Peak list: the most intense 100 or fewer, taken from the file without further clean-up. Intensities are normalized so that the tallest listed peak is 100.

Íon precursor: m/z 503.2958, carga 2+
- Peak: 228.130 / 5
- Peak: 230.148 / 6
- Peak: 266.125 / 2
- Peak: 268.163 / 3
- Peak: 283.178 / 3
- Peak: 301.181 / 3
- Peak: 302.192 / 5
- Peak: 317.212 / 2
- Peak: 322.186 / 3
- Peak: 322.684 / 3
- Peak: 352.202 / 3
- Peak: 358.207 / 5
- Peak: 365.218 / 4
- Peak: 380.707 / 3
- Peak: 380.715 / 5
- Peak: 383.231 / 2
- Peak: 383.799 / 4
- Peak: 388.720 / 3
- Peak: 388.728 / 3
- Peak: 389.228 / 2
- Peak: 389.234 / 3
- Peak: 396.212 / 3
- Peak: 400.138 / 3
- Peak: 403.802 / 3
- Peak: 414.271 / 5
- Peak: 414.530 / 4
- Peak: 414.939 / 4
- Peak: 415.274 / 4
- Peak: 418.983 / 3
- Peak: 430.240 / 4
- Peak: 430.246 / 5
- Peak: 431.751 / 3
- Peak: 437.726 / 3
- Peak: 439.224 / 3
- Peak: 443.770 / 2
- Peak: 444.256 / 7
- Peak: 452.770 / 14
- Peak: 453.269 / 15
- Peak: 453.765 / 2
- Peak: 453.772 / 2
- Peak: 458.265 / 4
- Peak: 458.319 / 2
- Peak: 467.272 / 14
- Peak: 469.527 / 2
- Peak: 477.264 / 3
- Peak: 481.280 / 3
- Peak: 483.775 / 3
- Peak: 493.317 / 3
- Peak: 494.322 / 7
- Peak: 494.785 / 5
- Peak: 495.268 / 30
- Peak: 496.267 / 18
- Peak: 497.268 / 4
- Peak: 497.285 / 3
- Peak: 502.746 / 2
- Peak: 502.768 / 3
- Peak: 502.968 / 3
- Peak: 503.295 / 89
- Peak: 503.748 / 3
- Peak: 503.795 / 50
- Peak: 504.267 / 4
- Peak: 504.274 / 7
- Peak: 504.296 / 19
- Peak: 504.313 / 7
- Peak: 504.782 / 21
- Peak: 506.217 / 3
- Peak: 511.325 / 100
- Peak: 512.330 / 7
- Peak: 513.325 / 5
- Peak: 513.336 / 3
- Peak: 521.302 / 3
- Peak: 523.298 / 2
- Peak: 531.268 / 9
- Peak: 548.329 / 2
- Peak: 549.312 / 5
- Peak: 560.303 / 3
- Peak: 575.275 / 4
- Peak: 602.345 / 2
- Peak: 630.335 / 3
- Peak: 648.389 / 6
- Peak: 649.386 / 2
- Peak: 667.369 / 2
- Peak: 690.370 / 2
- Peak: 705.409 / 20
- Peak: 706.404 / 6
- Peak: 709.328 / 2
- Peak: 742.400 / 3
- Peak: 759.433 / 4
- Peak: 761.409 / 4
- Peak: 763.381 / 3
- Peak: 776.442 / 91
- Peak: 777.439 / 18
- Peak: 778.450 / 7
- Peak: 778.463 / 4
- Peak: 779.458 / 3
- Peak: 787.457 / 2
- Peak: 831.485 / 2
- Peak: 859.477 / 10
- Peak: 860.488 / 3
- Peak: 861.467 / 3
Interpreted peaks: 414.27 [y4]; 511.33 [y5 +P]; 648.39 [y6 +H]; 705.41 [y7 +G]; 776.44 [y8 +A]; 388.73 [y8++]; 452.77 [y9++ +K]; 230.15 [b2 +TK]; 358.21 [b4 +AG]; 495.27 [b5 +H]; 380.71 [b8++ +PPA]; 859.48 [b9 +V]; 430.24 [b9++]; 444.26 [y9-NH3++]; 283.18 [b3-H2O]; 477.26 [b5-H2O]; 742.40 [b8-H2O]; 467.27 [a5]; 831.49 [a9]; 494.79 [p-NH3++]; 503.30 [p++]; 266.13 [internal AGH]; 268.16 [internal PAV]; 365.22 [internal PPAV]; 389.23 [y8++ M+1]; 453.27 [y9++ M+1]; 453.77 [y9++ M+2]; 496.27 [b5 M+1]; 497.27 [b5 M+2]; 503.80 [p++ M+1]; 504.30 [p++ M+2]; 512.33 [y5 M+1]; 513.34 [y5 M+2]; 649.39 [y6 M+1]; 777.44 [y8 M+1]
Call: TKAGHPPAVK
Confidence: confident, 99%
Lower-ranked matches: none in contention
Modifications: none | Chemical formula: C45H76N14O12 | Calculated monoisotopic mass: 1004.5767 Da | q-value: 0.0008 | Order not fixed by the main ion series: P7-A8

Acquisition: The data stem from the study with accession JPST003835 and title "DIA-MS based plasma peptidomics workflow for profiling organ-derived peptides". Sampled organism(s): Mus musculus. Recorded for this sample: material: pancreas; extract: endogenous peptide extract. The peptides went into the measurement without being digested by a protease. Run on timsTOF HT.